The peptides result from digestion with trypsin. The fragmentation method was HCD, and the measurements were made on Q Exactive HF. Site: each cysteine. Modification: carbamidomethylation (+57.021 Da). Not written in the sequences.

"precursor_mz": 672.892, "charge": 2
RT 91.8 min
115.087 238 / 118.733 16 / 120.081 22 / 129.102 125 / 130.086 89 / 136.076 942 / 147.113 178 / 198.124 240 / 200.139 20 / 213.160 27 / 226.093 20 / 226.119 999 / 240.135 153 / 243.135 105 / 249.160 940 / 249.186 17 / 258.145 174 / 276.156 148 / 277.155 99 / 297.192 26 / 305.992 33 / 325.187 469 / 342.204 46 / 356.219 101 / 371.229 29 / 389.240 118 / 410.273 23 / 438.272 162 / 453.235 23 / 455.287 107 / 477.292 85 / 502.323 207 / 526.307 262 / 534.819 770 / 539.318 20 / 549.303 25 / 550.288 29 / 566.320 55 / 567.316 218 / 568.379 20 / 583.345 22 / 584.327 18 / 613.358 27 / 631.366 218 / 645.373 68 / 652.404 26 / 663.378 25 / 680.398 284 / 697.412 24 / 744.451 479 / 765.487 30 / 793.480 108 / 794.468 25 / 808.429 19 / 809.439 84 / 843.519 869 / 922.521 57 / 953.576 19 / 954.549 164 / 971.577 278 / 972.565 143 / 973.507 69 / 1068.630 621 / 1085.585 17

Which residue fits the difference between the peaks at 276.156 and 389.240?
Observed difference: 113.084. Matching residue: leucine or isoleucine (L/I). Residue mass: 113.084.

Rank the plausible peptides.
* YIPQVIELLEK - 0.99

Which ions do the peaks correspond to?
y1 (147.113), y2 (276.156), y3 (389.240), y4 (502.323), y5 (631.366), y6 (744.451), y7 (843.519), y8 (971.577), y9 (1068.630), y9++ (534.819), b2 (277.155), y1-H2O (129.102), y1-NH3 (130.086), y2-H2O (258.145), y3-H2O (371.229), y5-H2O (613.358), y8-H2O (953.576), y8-NH3 (954.549), y8-H2O++ (477.292), y9-NH3++ (526.307), a2 (249.160), int. PQ-CO (198.124), int. VI (213.160), int. PQ (226.119), int. IE (243.135), int. PQV (325.187), int. VIE (342.204), int. IEL (356.219), int. IPQV (438.272), int. VIEL (455.287), int. PQVIE (567.316), int. PQVIEL (680.398), imm. Y (136.076)

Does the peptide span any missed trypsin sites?
No missed cleavages.

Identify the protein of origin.
D-aminoacylase (CD630_31820, Q181U6), residues 260 to 270.

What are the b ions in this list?
b2.

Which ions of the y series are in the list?
y1, y2, y3, y4, y5, y6, y7, y8 and y9.